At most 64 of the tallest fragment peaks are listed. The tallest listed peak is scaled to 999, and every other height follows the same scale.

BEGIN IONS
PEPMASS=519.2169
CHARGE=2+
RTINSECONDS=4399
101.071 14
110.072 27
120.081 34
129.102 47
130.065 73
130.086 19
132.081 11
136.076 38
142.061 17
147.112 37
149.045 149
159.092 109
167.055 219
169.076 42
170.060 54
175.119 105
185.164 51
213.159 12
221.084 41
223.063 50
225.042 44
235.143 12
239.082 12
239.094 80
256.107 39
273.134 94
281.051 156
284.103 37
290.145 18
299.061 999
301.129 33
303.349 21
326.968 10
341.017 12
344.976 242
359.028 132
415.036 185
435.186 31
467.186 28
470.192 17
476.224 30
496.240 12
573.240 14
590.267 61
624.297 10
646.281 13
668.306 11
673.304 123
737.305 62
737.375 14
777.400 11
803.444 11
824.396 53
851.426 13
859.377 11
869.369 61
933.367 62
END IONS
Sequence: NWM(ox)NWDR
Confidence: good, 90%
Chemical formula: C45H60N14O13S; Calculated mass: 1036.4185 Da; Error: +0.7 ppm; Intensity explained: 17%; Backbone bonds with an ion: 5 of 6; Residues the ladder does not order: N1-W2
Fragment matches: 673.304 is y5-64, 159.092 is imm. W, 175.119 is y1, 273.134 is a2, 737.305 is y5, 590.267 is y4, 284.103 is b2-17, 301.129 is b2, 476.224 is y3, 290.145 is y2, 573.240 is y4-17

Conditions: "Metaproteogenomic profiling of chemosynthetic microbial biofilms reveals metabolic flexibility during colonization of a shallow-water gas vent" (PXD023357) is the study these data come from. Digestion protease: trypsin.